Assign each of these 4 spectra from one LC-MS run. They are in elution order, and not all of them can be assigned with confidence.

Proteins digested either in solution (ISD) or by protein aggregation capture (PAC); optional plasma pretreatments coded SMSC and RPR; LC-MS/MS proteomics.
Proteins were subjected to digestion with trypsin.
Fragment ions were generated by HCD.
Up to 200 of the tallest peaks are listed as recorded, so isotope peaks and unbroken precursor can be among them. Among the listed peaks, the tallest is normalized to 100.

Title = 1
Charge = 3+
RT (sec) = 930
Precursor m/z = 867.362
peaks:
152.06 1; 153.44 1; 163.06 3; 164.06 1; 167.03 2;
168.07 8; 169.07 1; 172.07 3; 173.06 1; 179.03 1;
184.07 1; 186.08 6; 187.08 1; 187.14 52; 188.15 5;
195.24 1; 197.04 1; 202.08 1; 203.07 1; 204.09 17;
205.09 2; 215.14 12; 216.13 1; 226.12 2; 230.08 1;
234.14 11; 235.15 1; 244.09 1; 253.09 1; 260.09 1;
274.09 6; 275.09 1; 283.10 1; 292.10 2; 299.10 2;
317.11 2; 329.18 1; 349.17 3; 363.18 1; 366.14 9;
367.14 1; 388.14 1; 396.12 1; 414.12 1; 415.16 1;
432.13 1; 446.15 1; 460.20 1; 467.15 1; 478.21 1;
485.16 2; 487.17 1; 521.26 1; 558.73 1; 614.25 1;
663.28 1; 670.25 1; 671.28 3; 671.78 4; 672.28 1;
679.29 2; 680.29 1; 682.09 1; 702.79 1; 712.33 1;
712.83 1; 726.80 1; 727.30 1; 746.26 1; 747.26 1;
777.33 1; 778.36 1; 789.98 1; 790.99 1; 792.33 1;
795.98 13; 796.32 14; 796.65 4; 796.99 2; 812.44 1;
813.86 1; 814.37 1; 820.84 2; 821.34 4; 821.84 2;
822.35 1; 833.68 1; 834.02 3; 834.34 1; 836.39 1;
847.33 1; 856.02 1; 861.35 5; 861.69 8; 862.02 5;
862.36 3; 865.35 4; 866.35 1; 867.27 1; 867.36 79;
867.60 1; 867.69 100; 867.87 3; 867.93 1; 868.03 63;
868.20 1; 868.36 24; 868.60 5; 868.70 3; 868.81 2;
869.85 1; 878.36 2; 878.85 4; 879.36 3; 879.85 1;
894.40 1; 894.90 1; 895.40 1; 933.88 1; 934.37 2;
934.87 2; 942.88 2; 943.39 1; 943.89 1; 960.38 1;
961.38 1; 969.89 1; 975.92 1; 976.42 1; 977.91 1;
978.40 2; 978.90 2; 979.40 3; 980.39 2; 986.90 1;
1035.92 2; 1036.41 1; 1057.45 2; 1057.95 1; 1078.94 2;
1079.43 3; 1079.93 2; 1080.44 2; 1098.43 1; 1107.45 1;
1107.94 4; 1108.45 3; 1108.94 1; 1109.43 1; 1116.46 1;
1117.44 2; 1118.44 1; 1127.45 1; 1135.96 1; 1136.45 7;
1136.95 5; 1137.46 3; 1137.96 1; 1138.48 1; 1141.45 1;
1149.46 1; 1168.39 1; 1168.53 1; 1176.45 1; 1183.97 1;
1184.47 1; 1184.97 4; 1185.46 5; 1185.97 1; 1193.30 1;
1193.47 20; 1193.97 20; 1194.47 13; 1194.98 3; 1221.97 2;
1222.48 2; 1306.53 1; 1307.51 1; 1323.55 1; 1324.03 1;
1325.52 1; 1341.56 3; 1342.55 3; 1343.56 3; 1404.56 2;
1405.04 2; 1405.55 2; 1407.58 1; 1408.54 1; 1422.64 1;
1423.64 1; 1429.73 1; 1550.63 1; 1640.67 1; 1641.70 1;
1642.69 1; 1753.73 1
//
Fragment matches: y2 +SK = 234.14, y3 +D = 349.17, y4 +E = 478.21, y6 +SN = 679.29, y8 +GE = 865.35, y10 +HN = 1116.46, y10++ = 558.73, y12 +PQ = 1341.56, y12++ = 671.28, y15++ +GN(+0.98)Q = 821.34, y16++ +D = 878.85, y17++ +Q = 942.88, y18++ +A = 978.40, y19++ +D = 1035.92, y20++ +S = 1079.43, y21++ +G = 1107.94, y22++ +G = 1136.45, y23++ +N = 1193.47, y23+++ = 795.98, y24+++ +L = 833.68, b2 +TL = 215.14, b3 +N = 329.18, b23++ = 1183.97, y2-H2O = 216.13, y4-H2O = 460.20, y11-NH3++ = 614.25, y12-H2O = 1323.55, y13-NH3++ = 726.80, y16-H2O++ = 869.85, y17-H2O++ = 933.88, y17-NH3++ = 934.37, y18-NH3++ = 969.89, y22-H2O++ = 1127.45, y23-H2O++ = 1184.47, y23-NH3++ = 1184.97, b22-H2O++ = 1117.44, a2 = 187.14, precursor-H2O+++ = 861.35, precursor+++ = 867.36, internal NG = 172.07, internal DG = 173.06, internal SN-H2O = 184.07, internal SN = 202.08, internal SD = 203.07, internal QP = 226.12, internal QD = 244.09, internal GSD = 260.09, internal GGSD = 317.11, internal PQH = 363.18, internal NGES = 388.14, internal SNED = 446.15, a2 13C = 188.15, y2 13C = 235.15, y12++ 13C = 671.78, y12++ 13C2 = 672.28, y6 13C = 680.29, y13-NH3++ 13C = 727.30, y23+++ 13C = 796.32, y23+++ 13C2 = 796.65, y23+++ 13C3 = 796.99, y15++ 13C = 821.84, y15++ 13C2 = 822.35, precursor-H2O+++ 13C = 861.69, precursor-H2O+++ 13C2 = 862.02, precursor-H2O+++ 13C3 = 862.36, y8 13C = 866.35, precursor+++ 13C = 867.69, precursor+++ 13C2 = 868.03, precursor+++ 13C3 = 868.36, y16++ 13C = 879.36, y16++ 13C2 = 879.85, y17-NH3++ 13C = 934.87, y17++ 13C = 943.39, y17++ 13C2 = 943.89, y18++ 13C = 978.90, y18++ 13C2 = 979.40, y20++ 13C = 1079.93, y20++ 13C2 = 1080.44, y21++ 13C = 1108.45, y21++ 13C2 = 1108.94, y22++ 13C = 1136.95, y22++ 13C2 = 1137.46, y22++ 13C3 = 1137.96, y23-NH3++ 13C = 1185.46, y23-NH3++ 13C2 = 1185.97, y23++ 13C = 1193.97, y23++ 13C2 = 1194.47, y23++ 13C3 = 1194.98
Interpretation: TLNGGSDAQDGN(+0.98)QPQHNGESNEDSK
Posterior probability: 60%
Alternative assignments: TLNGGSDAQ(+0.98)DGNQPQHNGESNEDSK (20%); TLNGGSDAQDGNQ(+0.98)PQHNGESNEDSK (10%); TLNGGSDAQDGNQPQHN(+0.98)GESNEDSK (5%)
The site of the modification is ambiguous.

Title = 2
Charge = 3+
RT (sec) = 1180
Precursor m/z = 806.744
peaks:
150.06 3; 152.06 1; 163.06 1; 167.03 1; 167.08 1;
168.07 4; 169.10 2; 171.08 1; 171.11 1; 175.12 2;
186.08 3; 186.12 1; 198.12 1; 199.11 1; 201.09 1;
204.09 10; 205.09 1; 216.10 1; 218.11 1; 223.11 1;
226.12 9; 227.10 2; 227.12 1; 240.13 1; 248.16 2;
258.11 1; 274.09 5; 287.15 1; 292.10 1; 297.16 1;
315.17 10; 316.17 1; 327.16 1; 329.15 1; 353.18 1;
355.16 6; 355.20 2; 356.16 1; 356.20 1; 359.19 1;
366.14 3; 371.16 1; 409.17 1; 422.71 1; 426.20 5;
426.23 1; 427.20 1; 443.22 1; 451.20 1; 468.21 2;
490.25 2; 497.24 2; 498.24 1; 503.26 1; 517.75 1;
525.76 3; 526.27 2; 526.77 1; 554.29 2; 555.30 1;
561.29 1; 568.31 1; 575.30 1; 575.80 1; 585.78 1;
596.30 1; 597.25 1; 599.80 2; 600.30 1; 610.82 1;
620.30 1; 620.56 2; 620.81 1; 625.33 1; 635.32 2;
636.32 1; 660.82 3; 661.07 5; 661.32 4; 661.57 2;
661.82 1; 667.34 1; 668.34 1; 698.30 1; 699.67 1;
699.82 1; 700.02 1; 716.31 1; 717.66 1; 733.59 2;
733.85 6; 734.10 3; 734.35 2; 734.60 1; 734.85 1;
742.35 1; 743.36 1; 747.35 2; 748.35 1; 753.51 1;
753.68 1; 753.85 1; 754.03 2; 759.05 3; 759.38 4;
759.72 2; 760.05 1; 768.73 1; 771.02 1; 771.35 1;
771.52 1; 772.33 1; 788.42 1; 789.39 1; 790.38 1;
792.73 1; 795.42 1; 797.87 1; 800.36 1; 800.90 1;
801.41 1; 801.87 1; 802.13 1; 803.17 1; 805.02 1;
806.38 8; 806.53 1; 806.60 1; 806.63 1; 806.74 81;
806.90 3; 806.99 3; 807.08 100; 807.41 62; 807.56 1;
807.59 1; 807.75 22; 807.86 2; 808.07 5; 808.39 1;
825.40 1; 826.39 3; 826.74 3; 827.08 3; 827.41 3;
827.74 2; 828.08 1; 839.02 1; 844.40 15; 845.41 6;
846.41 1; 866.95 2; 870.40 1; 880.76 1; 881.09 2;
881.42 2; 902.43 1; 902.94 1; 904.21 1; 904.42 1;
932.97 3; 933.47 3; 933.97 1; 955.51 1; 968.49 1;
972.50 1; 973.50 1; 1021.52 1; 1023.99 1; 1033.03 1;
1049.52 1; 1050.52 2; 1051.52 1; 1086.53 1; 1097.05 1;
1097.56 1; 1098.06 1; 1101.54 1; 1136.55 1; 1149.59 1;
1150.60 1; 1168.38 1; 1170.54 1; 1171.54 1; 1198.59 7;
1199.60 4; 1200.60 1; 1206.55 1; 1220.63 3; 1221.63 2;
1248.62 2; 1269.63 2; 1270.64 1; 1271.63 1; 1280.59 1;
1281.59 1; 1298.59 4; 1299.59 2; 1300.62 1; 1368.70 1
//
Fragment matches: no ion series assigned
Interpretation: unidentified

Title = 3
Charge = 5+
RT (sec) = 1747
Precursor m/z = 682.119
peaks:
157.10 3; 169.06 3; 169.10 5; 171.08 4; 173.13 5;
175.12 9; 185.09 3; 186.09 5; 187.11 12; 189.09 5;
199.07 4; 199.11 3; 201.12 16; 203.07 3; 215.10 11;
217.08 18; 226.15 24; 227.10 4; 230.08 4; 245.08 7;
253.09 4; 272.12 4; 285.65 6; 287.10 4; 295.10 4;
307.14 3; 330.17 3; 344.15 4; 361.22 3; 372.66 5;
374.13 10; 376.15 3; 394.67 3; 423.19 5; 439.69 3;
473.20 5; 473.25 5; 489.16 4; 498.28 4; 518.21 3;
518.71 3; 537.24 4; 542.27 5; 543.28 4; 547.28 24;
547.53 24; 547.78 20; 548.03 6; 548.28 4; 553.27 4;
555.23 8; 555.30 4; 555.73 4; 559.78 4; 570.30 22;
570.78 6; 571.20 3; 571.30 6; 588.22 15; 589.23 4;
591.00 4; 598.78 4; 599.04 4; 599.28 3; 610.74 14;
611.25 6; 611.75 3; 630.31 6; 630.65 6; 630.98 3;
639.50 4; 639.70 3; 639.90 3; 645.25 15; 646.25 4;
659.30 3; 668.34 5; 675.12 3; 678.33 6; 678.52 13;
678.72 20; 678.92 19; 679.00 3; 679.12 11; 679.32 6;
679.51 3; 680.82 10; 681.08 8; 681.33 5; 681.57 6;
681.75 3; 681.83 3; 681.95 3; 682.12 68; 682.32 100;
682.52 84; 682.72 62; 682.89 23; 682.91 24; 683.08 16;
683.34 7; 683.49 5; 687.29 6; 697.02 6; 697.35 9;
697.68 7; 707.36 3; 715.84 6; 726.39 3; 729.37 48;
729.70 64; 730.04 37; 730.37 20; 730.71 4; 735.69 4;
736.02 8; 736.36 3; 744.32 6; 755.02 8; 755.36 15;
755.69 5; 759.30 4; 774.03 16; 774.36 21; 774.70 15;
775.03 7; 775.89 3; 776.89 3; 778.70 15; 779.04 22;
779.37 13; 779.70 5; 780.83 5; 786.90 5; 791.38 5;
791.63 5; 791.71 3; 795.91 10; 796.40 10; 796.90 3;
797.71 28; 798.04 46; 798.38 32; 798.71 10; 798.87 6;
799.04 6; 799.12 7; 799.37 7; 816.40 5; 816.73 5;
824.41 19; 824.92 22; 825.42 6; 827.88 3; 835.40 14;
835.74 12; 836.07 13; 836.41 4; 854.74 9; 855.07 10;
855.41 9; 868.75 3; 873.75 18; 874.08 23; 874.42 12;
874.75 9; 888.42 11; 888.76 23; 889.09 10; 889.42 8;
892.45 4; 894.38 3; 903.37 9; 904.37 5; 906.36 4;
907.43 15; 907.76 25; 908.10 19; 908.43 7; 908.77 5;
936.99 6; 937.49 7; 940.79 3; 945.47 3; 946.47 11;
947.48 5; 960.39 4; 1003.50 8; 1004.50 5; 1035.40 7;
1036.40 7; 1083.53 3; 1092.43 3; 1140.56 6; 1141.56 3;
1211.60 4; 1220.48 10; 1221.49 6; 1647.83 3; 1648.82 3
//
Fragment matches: y1 +R = 175.12, y4 +PSN = 473.25, y5 +P = 570.30, y5++ = 285.65, y6 +H = 707.36, y17+++ = 630.31, y19+++ +SL = 697.02, y20+++ +P = 729.37, b2 +DE = 245.08, b6 = 759.30, b7 +F = 906.36, b8 +E = 1035.40, b8++ = 518.21, b9 +G = 1092.43, b10 +Q = 1220.48, b10++ = 610.74, y5-NH3 = 553.27, a2 = 217.08, precursor-NH3^5 = 678.52, b8++ 13C = 518.71, y5 13C = 571.30, b10++ 13C = 611.25, b10++ 13C2 = 611.75, y17+++ 13C = 630.65, y17+++ 13C2 = 630.98, precursor-NH3^5 13C = 678.72, precursor-NH3^5 13C2 = 678.92, precursor-NH3^5 13C3 = 679.12, y19+++ 13C = 697.35, y19+++ 13C2 = 697.68, y20+++ 13C = 729.70, y20+++ 13C2 = 730.04, y20+++ 13C3 = 730.37, b8 13C = 1036.40, b10 13C = 1221.49
Interpretation: DEYVHDFEGQPSLSTEGHSIQTIQHPPSNR as its M+1 isotope
Posterior probability: 45%
Alternative assignments: DEYVHDFEGQPSLSTEGHSIQ(+0.98)TIQHPPSNR (35%)
A deamidated peptide is hard to tell from a heavier isotope of the unmodified one.

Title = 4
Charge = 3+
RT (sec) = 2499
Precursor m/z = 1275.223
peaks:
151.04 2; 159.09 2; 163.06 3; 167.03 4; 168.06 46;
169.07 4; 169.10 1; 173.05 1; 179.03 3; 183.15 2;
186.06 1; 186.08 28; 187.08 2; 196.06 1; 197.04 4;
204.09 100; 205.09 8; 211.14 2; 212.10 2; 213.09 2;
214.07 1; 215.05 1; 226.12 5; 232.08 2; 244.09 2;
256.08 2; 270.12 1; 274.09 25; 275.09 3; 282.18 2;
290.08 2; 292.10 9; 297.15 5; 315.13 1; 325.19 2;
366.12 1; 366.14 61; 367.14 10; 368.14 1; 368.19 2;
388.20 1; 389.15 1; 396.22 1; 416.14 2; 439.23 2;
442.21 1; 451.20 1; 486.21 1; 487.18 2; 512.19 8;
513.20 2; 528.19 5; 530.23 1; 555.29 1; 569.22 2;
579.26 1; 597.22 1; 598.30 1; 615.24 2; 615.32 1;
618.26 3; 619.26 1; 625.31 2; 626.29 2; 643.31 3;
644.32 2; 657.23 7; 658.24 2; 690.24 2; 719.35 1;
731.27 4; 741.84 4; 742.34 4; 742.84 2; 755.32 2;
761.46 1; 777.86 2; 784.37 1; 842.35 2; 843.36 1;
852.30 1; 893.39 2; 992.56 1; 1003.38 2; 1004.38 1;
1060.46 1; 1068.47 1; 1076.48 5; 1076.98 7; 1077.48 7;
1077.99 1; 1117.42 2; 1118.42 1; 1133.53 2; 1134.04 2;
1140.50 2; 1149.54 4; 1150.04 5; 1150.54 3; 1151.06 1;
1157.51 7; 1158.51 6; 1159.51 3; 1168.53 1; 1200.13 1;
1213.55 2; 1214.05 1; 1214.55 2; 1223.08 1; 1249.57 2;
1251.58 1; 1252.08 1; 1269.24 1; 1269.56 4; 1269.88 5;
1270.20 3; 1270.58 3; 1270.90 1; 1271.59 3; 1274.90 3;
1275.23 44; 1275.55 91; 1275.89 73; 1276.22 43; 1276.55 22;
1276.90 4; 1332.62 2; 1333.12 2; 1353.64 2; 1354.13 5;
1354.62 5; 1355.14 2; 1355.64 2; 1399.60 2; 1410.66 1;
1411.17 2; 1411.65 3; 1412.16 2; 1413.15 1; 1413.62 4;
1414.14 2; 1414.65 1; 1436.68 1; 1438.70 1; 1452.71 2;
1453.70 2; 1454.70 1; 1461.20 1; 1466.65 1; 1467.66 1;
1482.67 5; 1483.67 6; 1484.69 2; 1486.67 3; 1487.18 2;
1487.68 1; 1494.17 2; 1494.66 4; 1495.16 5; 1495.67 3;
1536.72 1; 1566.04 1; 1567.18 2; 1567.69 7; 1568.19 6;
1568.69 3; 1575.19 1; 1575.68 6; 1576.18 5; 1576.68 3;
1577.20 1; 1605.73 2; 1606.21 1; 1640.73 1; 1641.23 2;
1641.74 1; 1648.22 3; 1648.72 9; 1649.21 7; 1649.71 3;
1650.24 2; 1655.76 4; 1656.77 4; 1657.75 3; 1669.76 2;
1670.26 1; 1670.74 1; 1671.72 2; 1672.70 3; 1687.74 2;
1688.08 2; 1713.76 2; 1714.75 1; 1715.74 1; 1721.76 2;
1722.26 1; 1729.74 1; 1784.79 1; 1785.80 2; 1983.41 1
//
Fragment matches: y2 +HN = 270.12, y6 = 618.26, y7 +H = 755.32, y8 +S = 842.35, y10 +AF = 1060.46, y11 +P = 1157.51, y11++ = 579.26, y12 +L = 1270.58, y14 +PD = 1482.67, y14++ = 741.84, y16 +C(+57.02)A = 1713.76, y17 +A = 1784.79, y21++ = 1076.98, y22++ +L = 1133.53, y23++ +C(+57.02) = 1213.55, y26++ +PLA = 1354.13, y31++ = 1640.73, b2 +GD = 173.05, b4 +QD = 416.14, b5 +A = 487.18, b7 +GA = 615.24, b10 +C(+57.02)EV = 1003.38, b11 +N = 1117.42, b16 = 1671.72, y4-H2O = 486.21, y11-NH3 = 1140.50, y21-NH3++ = 1068.47, b7-H2O = 597.22, precursor-H2O+++ = 1269.24, precursor-NH3+++ = 1269.56, precursor+++ = 1275.23, y6 13C = 619.26, y14++ 13C = 742.34, y14++ 13C2 = 742.84, b10 13C = 1004.38, y21++ 13C = 1077.48, y21++ 13C2 = 1077.99, b11 13C = 1118.42, y22++ 13C = 1134.04, y11 13C = 1158.51, y11 13C2 = 1159.51, y23++ 13C = 1214.05, y23++ 13C2 = 1214.55, precursor-NH3+++ 13C = 1269.88, y12 13C = 1271.59, precursor+++ 13C = 1275.55, precursor+++ 13C2 = 1275.89, precursor+++ 13C3 = 1276.22, y14 13C = 1483.67, y31++ 13C = 1641.23, y31++ 13C2 = 1641.74, y16 13C = 1714.75, y16 13C2 = 1715.74, y17 13C = 1785.80
Interpretation: GDQDAGAC(+57.02)EVNPLAC(+57.02)LPQ(+0.98)AAAC(+57.02)APDLPAFSHGGFSHN
Posterior probability: 60%
Alternative assignments: GDQDAGAC(+57.02)EVNPLAC(+57.02)LPQAAAC(+57.02)APDLPAFSHGGFSHN as its M+1 isotope (10%)
A deamidated peptide is hard to tell from a heavier isotope of the unmodified one.